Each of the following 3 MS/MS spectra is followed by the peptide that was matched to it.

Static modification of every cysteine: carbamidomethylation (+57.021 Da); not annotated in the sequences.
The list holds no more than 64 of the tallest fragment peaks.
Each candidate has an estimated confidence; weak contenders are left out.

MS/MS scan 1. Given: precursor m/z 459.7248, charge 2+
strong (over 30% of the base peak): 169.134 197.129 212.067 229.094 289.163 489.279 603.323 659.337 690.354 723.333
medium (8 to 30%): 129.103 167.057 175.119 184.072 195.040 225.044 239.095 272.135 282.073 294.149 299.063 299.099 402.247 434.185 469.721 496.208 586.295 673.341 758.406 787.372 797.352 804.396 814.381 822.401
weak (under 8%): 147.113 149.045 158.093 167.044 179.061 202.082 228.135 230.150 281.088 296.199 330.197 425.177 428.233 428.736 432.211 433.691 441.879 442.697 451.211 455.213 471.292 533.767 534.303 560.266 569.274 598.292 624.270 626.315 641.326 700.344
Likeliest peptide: NNSNSLNR (0.99)
Annotated peaks:
175.119 y1
289.163 y2
402.247 y3
489.279 y4
603.323 y5
690.354 y6
804.396 y7
229.094 b2
158.093 y1-NH3
272.135 y2-NH3
586.295 y5-NH3
787.372 y7-NH3
212.067 b2-NH3
299.099 b3-NH3
451.211 prec-NH3 2+
184.072 int. NS-H2O
202.082 int. NS
228.135 int. LN

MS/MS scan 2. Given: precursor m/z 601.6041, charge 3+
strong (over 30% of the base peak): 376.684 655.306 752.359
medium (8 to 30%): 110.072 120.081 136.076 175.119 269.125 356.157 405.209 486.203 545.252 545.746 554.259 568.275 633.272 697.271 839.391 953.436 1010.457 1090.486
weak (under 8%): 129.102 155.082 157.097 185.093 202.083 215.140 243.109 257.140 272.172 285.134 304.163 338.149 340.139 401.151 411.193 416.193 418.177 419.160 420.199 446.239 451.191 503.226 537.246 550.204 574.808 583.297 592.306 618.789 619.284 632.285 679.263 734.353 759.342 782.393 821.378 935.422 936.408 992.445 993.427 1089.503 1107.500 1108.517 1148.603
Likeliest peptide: M[+15.9949]NGVMFPGNSPSYTER (0.95)
Annotated peaks:
175.119 y1
304.163 y2
405.209 y3
568.275 y4
655.306 y5
752.359 y6
376.684 y6 2+
839.391 y7
420.199 y7 2+
953.436 y8
1010.457 y9
1107.500 y10
554.259 y10 2+
418.177 b4
734.353 y6-H2O
821.378 y7-H2O
411.193 y7-H2O 2+
935.422 y8-H2O
936.408 y8-NH3
992.445 y9-H2O
993.427 y9-NH3
1089.503 y10-H2O
1090.486 y10-NH3
545.252 y10-H2O 2+
545.746 y10-NH3 2+
618.789 y11-H2O 2+
619.284 y11-NH3 2+
401.151 b4-NH3
632.285 b6-CH4SO
679.263 b6-NH3
129.102 int. GV-CO
155.082 int. PG
157.097 int. GV
185.093 int. SP
202.083 int. NS
269.125 int. PGN
356.157 int. PGNS
416.193 int. FPGN
120.081 Imm-F
136.076 Imm-Y

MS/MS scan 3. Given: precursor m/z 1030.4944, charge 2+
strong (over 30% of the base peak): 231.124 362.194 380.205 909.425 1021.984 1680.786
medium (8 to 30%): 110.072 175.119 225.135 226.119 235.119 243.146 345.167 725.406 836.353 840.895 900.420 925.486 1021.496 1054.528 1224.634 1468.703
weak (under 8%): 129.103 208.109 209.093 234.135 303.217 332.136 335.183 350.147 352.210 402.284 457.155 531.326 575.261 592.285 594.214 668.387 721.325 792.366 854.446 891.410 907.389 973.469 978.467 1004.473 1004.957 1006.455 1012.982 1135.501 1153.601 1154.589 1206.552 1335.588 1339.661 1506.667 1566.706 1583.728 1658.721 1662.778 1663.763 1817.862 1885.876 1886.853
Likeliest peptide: NKHPDEDAVEAEGHEVKR (0.99)
Annotated peaks:
175.119 y1
303.217 y2
402.284 y3
531.326 y4
668.387 y5
725.406 y6
854.446 y7
925.486 y8
1054.528 y9
1153.601 y10
1224.634 y11
1339.661 y12
1468.703 y13
1583.728 y14
792.366 y14 2+
1680.786 y15
840.895 y15 2+
1817.862 y16
909.425 y16 2+
973.469 y17 2+
243.146 b2
380.205 b3
592.285 b5
721.325 b6
836.353 b7
907.389 b8
1006.455 b9
1135.501 b10
1206.552 b11
1335.588 b12
1658.721 b15
1885.876 b17
1566.706 y14-NH3
1662.778 y15-H2O
1663.763 y15-NH3
900.420 y16-H2O 2+
225.135 b2-H2O
226.119 b2-NH3
362.194 b3-H2O
575.261 b5-NH3
352.210 a3
978.467 a9
1021.496 prec-H2O 2+
1021.984 prec-NH3 2+
235.119 int. HP
350.147 int. HPD
457.155 int. PDED
110.072 Imm-H

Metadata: The sample was taken from Homo sapiens. For digestion, trypsin was used. Fragmented by HCD.